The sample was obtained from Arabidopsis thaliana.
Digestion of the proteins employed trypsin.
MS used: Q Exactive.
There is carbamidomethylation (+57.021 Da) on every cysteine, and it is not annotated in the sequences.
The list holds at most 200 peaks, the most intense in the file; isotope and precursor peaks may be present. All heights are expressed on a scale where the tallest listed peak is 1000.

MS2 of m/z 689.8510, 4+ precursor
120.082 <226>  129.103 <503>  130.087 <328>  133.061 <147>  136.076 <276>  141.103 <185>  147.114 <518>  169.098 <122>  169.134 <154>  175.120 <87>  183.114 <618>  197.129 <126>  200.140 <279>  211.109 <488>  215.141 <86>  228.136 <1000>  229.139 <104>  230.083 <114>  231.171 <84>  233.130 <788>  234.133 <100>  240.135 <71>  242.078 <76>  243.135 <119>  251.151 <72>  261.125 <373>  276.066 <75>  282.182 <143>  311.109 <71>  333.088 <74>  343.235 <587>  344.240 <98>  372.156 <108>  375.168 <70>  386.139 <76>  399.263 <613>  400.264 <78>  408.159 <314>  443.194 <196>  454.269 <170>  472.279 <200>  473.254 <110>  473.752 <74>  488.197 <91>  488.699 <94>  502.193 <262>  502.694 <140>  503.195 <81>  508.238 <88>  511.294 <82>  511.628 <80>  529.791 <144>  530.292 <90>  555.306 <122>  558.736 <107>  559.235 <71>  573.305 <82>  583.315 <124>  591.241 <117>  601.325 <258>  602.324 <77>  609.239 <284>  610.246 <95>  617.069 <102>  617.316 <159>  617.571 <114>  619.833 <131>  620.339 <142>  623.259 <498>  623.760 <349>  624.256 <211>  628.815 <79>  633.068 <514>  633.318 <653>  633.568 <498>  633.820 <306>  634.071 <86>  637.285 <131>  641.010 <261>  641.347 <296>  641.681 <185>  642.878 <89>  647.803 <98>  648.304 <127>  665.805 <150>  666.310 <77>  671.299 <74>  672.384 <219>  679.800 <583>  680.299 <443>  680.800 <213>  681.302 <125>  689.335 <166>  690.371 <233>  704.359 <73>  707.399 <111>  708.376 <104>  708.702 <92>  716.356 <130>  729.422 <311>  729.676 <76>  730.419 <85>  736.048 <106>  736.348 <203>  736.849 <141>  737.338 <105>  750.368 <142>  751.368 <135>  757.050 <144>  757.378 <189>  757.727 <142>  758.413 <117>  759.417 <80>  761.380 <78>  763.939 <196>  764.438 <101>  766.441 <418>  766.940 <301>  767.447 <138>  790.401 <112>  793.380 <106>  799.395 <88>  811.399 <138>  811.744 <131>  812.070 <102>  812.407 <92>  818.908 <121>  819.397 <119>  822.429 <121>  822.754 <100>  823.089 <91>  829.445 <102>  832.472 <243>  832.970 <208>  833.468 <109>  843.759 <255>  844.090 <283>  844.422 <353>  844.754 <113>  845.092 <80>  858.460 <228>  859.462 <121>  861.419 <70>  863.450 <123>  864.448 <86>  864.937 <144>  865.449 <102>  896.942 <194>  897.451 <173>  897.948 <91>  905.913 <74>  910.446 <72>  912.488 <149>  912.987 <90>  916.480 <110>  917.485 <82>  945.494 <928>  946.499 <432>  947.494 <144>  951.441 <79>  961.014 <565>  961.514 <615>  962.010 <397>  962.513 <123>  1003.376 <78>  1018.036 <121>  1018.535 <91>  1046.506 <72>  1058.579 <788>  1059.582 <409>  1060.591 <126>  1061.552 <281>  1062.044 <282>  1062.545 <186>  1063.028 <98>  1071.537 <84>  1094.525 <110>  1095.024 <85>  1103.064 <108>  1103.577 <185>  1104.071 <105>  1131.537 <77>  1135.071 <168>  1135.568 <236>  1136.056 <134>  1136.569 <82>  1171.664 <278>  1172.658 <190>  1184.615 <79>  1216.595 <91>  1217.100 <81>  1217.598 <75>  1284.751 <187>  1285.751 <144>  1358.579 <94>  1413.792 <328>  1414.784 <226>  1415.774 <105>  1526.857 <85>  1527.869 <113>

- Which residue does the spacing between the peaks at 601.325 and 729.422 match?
  Peak-to-peak difference 128.097; matches lysine (K), residue mass 128.095.

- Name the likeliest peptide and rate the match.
  INPYM(ox)SNPCHIELILSEKEEPVK (prob. 0.99)

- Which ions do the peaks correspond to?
  129.103: y1-H2O, 130.087: y1-NH3, 136.076: imm(Y), 147.114: y1, 169.134: int(PV-CO), 197.129: int(PV), 200.140: a2, 211.109: b2-NH3, 215.141: int(IE-CO), 228.136: b2, 229.139: b2 M+1, 233.130: int(PY-CO), 234.133: int(PY-CO) M+1, 243.135: int(IE), 251.151: int(HI), 261.125: int(PY), 311.109: int(YM(ox)), 343.235: y3, 344.240: y3 M+1, 375.168: int(NPY), 408.159: int(PYM(ox)), 454.269: y4-H2O, 472.279: y4, 473.254: y8++, 473.752: y8++ M+1, 508.238: int(PCHI), 529.791: y9++, 530.292: y9++ M+1, 583.315: y5-H2O, 601.325: y5, 602.324: y5 M+1, 609.239: int(PYM(ox)SN), 610.246: int(PYM(ox)SN) M+1, 633.068: y21++++, 633.318: y21++++ M+1, 633.568: y21++++ M+2, 633.820: y21++++ M+3, 641.010: y16+++, 641.347: y16+++ M+1, 641.681: y16+++ M+2, 642.878: y11++, 707.399: y12++, 729.422: y6, 730.419: y6 M+1, 750.368: int(PCHIEL), 751.368: int(PCHIEL) M+1, 757.050: y19+++, 757.378: y19+++ M+1, 763.939: y13++, 764.438: y13++ M+1, 811.399: y20+++, 832.472: y14++, 832.970: y14++ M+1, 833.468: y14++ M+2, 843.759: y21+++, 844.090: y21+++ M+1, 844.422: y21+++ M+2, 844.754: y21+++ M+3, 858.460: y7, 859.462: y7 M+1, 912.488: y15++, 912.987: y15++ M+1, 945.494: y8, 946.499: y8 M+1, 947.494: y8 M+2, 961.014: y16++, 961.514: y16++ M+1, 962.010: y16++ M+2, 962.513: y16++ M+3, 1018.036: y17++, 1018.535: y17++ M+1, 1058.579: y9, 1059.582: y9 M+1, 1060.591: y9 M+2, 1061.552: y18++, 1103.064: y19-CH4SO++, 1135.071: y19++, 1135.568: y19++ M+1, 1171.664: y10, 1172.658: y10 M+1, 1216.595: y20++, 1217.100: y20++ M+1, 1217.598: y20++ M+2, 1284.751: y11, 1285.751: y11 M+1, 1413.792: y12, 1414.784: y12 M+1